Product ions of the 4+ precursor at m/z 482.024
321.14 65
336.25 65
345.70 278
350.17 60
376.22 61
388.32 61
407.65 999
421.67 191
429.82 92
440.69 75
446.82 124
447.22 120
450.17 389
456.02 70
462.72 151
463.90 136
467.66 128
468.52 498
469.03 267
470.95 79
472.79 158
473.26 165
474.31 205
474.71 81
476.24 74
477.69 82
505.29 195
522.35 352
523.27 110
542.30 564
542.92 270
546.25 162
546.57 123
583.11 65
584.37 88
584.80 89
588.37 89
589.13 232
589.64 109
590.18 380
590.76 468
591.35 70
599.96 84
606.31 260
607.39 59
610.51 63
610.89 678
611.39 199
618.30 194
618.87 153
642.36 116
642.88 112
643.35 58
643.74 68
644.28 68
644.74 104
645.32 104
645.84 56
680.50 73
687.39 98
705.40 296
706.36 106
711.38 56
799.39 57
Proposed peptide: (+304.21)-AETVHEK(+304.21)PSYR
Posterior probability: 0.99
Molecular formula: C73[13C]14H139N19[15N]4O25 | Monoisotopic mass: 1924.0664 Da | Cleavages seen: 6 of 10 | Protein's organism: Streptomyces formicae | Precursor neutral mass: 1924.067 Da | Order not shown by the fragments: E6-K7, P8-R11
Peak assignments:
522.35: y(4)
542.30: y(6)^2 +EK(+304.21)
610.89: y(7)^2 +H
407.65: y(7)^3
376.22: b(1) +(+304.21)-A
505.29: b(2) +E
606.31: b(3) +T
705.40: b(4) +V
421.67: b(5)^2 +H
321.14: y(2)-17
588.37: b(3)-18
687.39: b(4)-18
523.27: y(4) 13C
607.39: b(3) 13C
706.36: b(4) 13C

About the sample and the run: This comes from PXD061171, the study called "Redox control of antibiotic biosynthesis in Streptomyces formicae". The origin of the sample is Streptomyces formicae. Proteins were proteolysed with trypsin. For these measurements the instrument was Orbitrap Eclipse and fragmentation was done by CID. Expect fragment mass errors of up to 0.5 m/z.